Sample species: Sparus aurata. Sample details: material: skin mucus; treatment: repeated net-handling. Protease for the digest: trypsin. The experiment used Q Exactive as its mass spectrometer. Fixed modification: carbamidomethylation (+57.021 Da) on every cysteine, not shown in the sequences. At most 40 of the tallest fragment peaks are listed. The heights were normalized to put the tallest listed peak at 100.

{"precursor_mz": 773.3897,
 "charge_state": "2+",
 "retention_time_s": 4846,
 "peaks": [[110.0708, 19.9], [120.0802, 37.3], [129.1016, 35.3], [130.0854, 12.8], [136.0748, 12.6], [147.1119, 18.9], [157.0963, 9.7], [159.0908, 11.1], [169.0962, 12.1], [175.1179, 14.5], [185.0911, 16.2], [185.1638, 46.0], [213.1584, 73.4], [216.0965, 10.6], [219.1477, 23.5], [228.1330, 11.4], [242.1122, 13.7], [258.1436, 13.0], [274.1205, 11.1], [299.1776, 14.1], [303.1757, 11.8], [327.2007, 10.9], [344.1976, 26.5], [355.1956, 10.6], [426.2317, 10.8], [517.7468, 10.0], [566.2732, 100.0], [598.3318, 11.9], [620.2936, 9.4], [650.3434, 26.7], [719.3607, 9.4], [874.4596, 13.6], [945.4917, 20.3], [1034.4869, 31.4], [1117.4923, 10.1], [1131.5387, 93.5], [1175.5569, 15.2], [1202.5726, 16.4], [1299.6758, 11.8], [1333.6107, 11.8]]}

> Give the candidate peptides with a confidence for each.
1. VLMAPPSMVSTEQR (secure)

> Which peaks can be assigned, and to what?
157.10 is int PS-CO, 169.10 is int AP, 175.12 is y1, 185.09 is int PS, 185.16 is a2, 213.16 is b2, 303.18 is y2, 344.20 is b3, 517.75 is y9++, 566.27 is y10++, 620.29 is y5, 719.36 is y6, 1034.49 is y9, 1131.54 is y10, 1202.57 is y11, 1333.61 is y12